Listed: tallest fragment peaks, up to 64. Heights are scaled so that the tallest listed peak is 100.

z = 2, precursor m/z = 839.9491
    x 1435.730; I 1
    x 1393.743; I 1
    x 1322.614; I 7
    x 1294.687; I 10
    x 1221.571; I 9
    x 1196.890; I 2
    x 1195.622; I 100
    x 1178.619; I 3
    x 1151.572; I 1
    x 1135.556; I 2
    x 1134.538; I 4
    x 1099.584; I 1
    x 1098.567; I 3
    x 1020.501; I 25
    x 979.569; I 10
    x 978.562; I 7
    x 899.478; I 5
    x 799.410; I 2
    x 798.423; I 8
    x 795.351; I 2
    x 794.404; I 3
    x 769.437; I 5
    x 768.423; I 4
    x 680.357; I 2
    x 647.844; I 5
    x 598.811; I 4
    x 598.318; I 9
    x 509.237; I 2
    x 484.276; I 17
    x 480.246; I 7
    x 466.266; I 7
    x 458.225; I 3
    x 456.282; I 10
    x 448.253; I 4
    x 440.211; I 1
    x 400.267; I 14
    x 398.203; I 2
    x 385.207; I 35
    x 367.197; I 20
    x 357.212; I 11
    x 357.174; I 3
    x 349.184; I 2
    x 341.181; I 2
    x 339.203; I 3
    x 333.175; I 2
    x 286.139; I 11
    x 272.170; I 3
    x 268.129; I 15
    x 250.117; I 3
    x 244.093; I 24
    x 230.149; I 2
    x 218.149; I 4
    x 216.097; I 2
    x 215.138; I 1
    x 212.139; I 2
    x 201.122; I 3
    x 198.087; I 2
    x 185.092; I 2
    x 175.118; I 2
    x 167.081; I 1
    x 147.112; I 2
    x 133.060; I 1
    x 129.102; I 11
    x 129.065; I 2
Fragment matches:
175.118: y1 +R
272.170: y2 +P
400.267: y3 +K
798.423: y6 +PWD
899.478: y7 +T
1098.567: y9 +AQ
1195.622: y10 +P
598.318: y10²⁺
1294.687: y11 +V
647.844: y11²⁺
1393.743: y12 +V
185.092: b2 +PS
286.139: b3 +T
385.207: b4 +V
484.276: b5 +V
167.081: b2-H2O
268.129: b3-H2O
367.197: b4-H2O
466.266: b5-H2O
357.212: a4
456.282: a5
201.122: int TV
341.181: int DKP
398.203: int PAQT
Putative IDs:
1. PSTVVPAQTPWDKPR, 99%
Chemical formula: C76H119N21O22
Mass error: -0.1 ppm
Matched intensity: 63%
Backbone bonds with an ion: 10 of 14
From protein: Presequence protease, mitochondrial (PITRM1, Q5JRX3)
Taxon: Homo sapiens

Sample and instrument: Organism: Homo sapiens. Frag. method: HCD.